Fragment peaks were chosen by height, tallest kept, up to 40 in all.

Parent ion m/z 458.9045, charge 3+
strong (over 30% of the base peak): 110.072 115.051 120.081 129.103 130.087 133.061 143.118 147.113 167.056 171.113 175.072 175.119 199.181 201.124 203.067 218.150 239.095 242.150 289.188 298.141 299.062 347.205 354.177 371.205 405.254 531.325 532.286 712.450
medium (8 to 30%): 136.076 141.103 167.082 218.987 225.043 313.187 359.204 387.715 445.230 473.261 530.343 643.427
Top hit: DSLLGDK[GG]GQTAR
Match confidence: confident, 99%
Molecular formula: C55H95N19O22
Share of listed intensity explained: 23%
Species: Homo sapiens
Residues the ladder does not order: D1-S2, L3-G5, G8-Q9, T10-A11
Peak assignments:
175.072 a2
175.119 y1
203.067 b2
298.141 b3-H2O
347.205 y3
387.715 y6^2
445.230 y7^2
532.286 y5

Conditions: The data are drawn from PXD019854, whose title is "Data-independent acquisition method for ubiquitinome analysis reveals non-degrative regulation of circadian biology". Origin (species): Homo sapiens. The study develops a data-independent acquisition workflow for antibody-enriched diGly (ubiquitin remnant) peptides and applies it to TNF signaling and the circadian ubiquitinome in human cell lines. Recorded for this sample: strain: U2OS; material: cells; treatment: MG132 (proteasome inhibitor); dose: 10 µM; time: 4 h; medium: DMEM with 10% fetal bovine serum; extract: diGly (K-ε-GG) antibody enrichment; fraction: pool P2. Proteins were digested with trypsin. Spectra were acquired by HCD fragmentation; the instrument was Q Exactive.